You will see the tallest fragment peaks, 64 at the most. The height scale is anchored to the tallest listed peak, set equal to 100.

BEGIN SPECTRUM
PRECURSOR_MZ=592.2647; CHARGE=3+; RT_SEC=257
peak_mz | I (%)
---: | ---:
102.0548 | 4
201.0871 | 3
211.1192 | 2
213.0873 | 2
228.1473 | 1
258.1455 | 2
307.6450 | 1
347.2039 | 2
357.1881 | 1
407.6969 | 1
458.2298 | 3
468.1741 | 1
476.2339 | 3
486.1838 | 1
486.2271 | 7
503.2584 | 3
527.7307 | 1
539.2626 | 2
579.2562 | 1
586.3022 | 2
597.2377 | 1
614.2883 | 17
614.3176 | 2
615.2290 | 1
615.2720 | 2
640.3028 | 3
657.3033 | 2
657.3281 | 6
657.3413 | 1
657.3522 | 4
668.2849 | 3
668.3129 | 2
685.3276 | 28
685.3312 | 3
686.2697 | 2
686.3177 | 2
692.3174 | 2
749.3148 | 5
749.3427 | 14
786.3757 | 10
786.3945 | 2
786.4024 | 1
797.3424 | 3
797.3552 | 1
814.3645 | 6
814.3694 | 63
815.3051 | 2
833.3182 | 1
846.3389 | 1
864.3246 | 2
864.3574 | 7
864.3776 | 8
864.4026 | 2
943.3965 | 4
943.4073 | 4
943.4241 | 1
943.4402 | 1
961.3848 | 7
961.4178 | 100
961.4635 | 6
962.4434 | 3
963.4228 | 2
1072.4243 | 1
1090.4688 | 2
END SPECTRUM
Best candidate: AREEQAEPDGTDEAEK [99%]
Mods: none
Cleavages seen: 10 of 15
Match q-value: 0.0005
Order not fixed by the main ion series: A1-R2, T11-D12, E13-K16
Assigned peaks:
mz,ion
102.0548,immonium E
201.0871,int AE
211.1192,b2-NH3+
213.0873,int PD
228.1473,b2+
258.1455,y2-H2O+
307.6450,b5++
357.1881,b3+
458.2298,y4-H2O+
476.2339,y4+
486.1838,int PDGTD
486.2271,b4+
614.2883,b5+
615.2290,int PDGTDE
657.3281,a6+
668.3129,b6-NH3+
685.3276,b6+
692.3174,y6+
749.3427,y7+
786.3757,a7+
797.3424,b7-NH3+
814.3694,b7+
846.3389,y8-H2O+
864.3574,y8+
943.3965,y9-H2O+
961.4178,y9+
1072.4243,y10-H2O+
1090.4688,y10+

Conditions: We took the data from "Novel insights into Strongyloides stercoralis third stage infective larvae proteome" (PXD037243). The sample was taken from Strongyloides stercoralis. The protein sample was treated with trypsin for digestion. Data acquired on TripleTOF 5600.